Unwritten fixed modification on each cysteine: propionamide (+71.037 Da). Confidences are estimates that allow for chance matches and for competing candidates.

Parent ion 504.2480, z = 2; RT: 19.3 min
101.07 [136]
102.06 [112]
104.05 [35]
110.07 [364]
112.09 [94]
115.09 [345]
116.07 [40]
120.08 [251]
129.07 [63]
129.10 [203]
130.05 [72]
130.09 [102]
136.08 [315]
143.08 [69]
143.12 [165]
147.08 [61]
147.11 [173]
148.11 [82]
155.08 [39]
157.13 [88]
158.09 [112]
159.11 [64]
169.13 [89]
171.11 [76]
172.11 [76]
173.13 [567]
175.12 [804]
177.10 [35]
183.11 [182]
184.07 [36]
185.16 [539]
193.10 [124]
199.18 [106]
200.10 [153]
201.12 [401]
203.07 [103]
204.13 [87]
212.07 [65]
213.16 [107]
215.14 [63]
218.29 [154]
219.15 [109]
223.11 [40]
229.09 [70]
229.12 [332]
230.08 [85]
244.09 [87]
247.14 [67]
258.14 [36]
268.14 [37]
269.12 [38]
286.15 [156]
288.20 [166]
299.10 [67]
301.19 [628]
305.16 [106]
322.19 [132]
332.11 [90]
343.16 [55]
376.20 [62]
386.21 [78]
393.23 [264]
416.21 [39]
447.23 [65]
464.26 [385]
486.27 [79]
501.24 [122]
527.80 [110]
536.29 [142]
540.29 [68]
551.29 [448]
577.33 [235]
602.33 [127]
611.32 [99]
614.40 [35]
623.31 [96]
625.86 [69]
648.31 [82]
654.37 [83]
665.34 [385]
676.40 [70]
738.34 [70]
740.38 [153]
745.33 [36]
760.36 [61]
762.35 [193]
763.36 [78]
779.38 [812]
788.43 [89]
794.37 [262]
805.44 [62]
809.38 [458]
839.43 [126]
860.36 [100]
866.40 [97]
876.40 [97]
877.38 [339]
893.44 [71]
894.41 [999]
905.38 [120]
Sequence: IDNNSAAFR
Reliability: 99%
Calculated mass: 1006.4832 Da
Precursor mass error: -1.7 ppm
Share of listed intensity explained: 39%
Cleavages seen: 8 of 8
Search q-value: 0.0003
Order not fixed by the main ion series: none
Peaks accounted for: 894.41 [y8+], 779.38 [y7+], 175.12 [y1+], 551.29 [y5+], 201.12 [a2+], 464.26 [y4+], 665.34 [y6+], 877.38 [y8-NH3+], 229.12 [b2+], 393.23 [y3+], 120.08 [imm F], 762.35 [y7-NH3+], 322.19 [y2+], 158.09 [y1-NH3+], 305.16 [y2-NH3+], 876.40 [y8-H2O+], 112.09 [imm R-NH3], 648.31 [y6-NH3+], 447.23 [y4-NH3+], 376.20 [y3-NH3+], 343.16 [b3+]
Probable co-eluting peptide: SDEVLSTTR, charge 2, m/z 504.25; its peaks: 203.07 [b2+], 332.11 [b3+], 577.33 [y5+], 676.40 [y6+], 805.44 [y7+]

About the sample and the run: Digestion was done with trypsin. Mass spectrometer used: Q Exactive.